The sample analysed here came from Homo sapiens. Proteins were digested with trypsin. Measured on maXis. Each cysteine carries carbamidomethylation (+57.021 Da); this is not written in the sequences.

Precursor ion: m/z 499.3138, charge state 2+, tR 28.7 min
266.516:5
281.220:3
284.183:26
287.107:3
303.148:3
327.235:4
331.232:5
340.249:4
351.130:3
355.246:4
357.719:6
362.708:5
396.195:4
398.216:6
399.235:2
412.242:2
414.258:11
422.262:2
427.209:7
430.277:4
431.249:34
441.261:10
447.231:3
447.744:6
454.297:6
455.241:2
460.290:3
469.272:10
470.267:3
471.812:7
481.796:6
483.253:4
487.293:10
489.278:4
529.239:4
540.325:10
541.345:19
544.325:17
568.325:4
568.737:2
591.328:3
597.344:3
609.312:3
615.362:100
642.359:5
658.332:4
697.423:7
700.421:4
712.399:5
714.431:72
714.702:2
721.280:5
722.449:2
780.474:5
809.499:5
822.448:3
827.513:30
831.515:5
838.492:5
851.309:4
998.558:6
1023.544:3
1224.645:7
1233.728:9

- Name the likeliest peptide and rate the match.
  * GLLVAIFHK, probability 0.99

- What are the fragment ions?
  544.325	y4
615.362	y5
714.431	y6
357.719	y6(2+)
827.513	y7
414.258	y7(2+)
398.216	internal-IFH